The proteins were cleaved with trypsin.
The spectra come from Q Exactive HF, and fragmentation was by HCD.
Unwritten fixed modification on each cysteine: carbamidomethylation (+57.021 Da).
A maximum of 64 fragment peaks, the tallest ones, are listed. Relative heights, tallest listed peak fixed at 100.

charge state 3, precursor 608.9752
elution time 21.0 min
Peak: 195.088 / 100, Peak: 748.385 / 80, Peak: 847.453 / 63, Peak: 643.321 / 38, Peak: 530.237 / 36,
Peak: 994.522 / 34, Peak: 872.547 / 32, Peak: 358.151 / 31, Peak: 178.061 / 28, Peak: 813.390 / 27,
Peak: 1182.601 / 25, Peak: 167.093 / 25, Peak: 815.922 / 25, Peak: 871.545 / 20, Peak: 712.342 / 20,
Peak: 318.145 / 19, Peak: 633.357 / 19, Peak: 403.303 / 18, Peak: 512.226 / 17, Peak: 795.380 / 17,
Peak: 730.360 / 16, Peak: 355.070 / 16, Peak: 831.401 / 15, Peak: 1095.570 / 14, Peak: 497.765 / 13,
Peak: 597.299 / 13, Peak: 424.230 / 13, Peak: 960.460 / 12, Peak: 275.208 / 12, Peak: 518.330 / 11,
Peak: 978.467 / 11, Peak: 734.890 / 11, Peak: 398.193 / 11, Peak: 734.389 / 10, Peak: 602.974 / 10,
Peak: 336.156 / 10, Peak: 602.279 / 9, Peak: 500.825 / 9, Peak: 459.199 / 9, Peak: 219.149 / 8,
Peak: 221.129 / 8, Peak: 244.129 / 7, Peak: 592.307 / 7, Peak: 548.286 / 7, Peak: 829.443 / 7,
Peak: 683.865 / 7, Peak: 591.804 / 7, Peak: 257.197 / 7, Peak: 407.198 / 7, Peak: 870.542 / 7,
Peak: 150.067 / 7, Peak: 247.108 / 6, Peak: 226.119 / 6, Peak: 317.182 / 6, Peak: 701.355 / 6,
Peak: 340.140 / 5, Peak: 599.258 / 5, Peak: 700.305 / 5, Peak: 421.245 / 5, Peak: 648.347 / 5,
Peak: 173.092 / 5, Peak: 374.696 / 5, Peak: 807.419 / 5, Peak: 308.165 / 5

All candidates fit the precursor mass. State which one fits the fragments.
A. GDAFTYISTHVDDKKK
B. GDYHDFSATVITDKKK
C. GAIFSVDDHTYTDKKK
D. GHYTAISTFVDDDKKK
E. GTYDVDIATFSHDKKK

The answer is D. Series b and y, matched ions: 5 for A, 3 for B, 3 for C, 27 for D and 3 for E.

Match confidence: secure, 99%
What each peak is:
195.088 → b2
748.385 → y6
847.453 → y7
643.321 → b6
530.237 → b5
994.522 → y8
358.151 → b3
813.390 → b8-H2O
1182.601 → y10
167.093 → a2
815.922 → y14 2+
712.342 → b7-H2O
318.145 → internal YTA-H2O
633.357 → y5
403.303 → y3
512.226 → b5-H2O
730.360 → b7
831.401 → b8
1095.570 → y9
497.765 → y8 2+
424.230 → y7 2+
960.460 → b9-H2O
275.208 → y2
518.330 → y4
978.467 → b9
734.890 → y13 2+ 13C
734.389 → y13 2+
602.974 → p-H2O 3+
336.156 → internal YTA
459.199 → b4
244.129 → internal DK
592.307 → y10 2+ 13C
548.286 → y9 2+
829.443 → y7-H2O
683.865 → y12 2+
591.804 → y10 2+
257.197 → y2-H2O
407.198 → b8-H2O 2+
317.182 → y5 2+
340.140 → b3-H2O
648.347 → y11 2+
173.092 → internal TA
374.696 → y6 2+